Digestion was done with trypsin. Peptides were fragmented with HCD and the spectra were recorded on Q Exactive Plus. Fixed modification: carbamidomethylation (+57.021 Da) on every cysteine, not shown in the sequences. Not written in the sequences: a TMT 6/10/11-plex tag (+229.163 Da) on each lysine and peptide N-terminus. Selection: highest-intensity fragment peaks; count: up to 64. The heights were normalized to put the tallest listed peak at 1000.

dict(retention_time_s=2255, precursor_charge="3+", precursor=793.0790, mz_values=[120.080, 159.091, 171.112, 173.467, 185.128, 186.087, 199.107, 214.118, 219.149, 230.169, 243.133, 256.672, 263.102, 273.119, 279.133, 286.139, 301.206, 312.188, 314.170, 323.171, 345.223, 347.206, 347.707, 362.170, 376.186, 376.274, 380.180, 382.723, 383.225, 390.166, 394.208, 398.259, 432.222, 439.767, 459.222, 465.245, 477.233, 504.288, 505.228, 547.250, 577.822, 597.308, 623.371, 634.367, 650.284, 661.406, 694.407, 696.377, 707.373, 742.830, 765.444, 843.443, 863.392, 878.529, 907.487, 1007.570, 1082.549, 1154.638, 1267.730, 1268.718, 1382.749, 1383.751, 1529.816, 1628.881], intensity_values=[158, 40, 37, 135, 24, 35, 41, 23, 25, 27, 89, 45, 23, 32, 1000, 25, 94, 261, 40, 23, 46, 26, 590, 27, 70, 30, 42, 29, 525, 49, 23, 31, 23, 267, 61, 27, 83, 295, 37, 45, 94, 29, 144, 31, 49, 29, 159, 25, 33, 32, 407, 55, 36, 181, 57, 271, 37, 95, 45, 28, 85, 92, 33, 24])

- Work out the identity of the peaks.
  279.13 y2
380.18 y3
477.23 y4
301.21 b1
398.26 b2
623.37 b4
694.41 b5
765.44 b6
878.53 b7
1007.57 b8
1154.64 b9
1267.73 b10
1382.75 b11
1529.82 b12
1628.88 b13
362.17 y3-H2O
459.22 y4-H2O
171.11 int PT-CO
185.13 int AL
186.09 int NA
199.11 int PT
214.12 int VN
243.13 int LE
263.10 int DF
273.12 int NAS
286.14 int SPT
314.17 int ALE
323.17 int PPQ
376.19 int FLD
394.21 int PPQA
432.22 int FVNA
465.25 int PPQAA
505.23 int EFLD
120.08 immonium F
230.17 whole tag
1383.75 b11 isotope

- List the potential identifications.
  APPQAALEFLDFVNASPTPY
How sure: confident, 99%

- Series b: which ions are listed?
  b1, b2, b4, b5, b6, b7, b8, b9, b10, b11, b12 and b13.